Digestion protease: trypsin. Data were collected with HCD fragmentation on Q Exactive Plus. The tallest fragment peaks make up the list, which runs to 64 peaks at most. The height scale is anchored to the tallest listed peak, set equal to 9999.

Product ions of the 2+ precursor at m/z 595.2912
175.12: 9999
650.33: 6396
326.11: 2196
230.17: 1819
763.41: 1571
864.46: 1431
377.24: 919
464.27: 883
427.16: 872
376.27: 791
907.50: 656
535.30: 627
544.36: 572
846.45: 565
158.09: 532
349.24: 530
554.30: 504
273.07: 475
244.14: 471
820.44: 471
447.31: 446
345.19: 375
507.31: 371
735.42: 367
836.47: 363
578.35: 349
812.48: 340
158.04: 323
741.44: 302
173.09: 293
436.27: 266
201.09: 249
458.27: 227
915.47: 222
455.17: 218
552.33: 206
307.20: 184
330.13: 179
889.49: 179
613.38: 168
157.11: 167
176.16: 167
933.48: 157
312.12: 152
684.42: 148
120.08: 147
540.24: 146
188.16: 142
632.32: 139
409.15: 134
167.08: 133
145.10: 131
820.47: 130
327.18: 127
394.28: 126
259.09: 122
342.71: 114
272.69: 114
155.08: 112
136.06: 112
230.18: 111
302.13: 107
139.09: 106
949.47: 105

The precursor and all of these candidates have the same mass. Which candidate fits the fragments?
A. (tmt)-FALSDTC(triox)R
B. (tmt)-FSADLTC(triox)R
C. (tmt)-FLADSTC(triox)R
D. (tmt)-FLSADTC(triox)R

B. b and y ions that find a matching peak: 6 for A, 10 for B, 6 for C and 6 for D.

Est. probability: 0.90
Peak assignments:
* 120.08 = immonium F
* 157.11 = y1-H2O+
* 158.09 = y1-NH3+
* 175.12 = y1+
* 230.17 = cleaved tag
* 326.11 = y2+
* 349.24 = a1+
* 377.24 = b1+
* 409.15 = y3-H2O+
* 427.16 = y3+
* 436.27 = a2+
* 464.27 = b2+
* 507.31 = a3+
* 535.30 = b3+
* 540.24 = y4+
* 632.32 = b4-H2O+
* 650.33 = b4+
* 735.42 = a5+
* 763.41 = b5+
* 836.47 = a6+
* 846.45 = b6-H2O+
* 864.46 = b6+